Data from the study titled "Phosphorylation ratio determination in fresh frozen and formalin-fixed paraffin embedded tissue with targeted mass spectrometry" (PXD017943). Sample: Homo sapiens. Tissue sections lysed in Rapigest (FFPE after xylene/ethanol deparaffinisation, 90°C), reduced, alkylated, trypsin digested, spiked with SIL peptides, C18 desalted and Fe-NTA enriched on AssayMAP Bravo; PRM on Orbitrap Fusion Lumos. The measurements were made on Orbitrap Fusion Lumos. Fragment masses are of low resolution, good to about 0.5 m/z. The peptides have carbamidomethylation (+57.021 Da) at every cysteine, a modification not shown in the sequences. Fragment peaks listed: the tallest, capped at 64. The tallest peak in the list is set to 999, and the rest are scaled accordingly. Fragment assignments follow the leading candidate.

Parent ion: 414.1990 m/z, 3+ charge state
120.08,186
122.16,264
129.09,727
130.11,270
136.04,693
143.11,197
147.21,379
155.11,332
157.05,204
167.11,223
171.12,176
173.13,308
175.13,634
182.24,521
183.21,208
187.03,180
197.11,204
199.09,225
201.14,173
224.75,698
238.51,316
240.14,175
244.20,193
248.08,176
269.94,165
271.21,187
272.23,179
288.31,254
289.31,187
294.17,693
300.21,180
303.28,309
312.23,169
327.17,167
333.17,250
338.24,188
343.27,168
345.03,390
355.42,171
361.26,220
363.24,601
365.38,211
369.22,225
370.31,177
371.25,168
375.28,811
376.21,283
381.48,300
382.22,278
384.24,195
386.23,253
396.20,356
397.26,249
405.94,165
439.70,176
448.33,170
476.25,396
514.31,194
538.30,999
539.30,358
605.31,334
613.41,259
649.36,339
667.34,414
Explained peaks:
538.30,y4
375.28,y3
129.09,a1
136.04,immonium Y
294.17,b2
175.13,y1
363.24,b3-H3PO4
182.24,b3-H3PO4++
667.34,y5
476.25,b4-H3PO4
539.30,y4 M+1
605.31,b5-H3PO4
303.28,b5-H3PO4++
381.48,precursor-H3PO4+++
376.21,y3 M+1
288.31,y2
271.21,y2-NH3
269.94,y4++
Sequence: RHS(ph)LEYSLR
Match probability: 0.99
PTMs: phosphorylation on S3 | Calculated mass: 1239.5761 Da | Precursor error: -0.8 ppm | Share of listed intensity explained: 45% | From protein: Limbic system-associated membrane protein (LSAMP, Q13449) | Protein's organism: Homo sapiens | Measured neutral mass: 1239.575 Da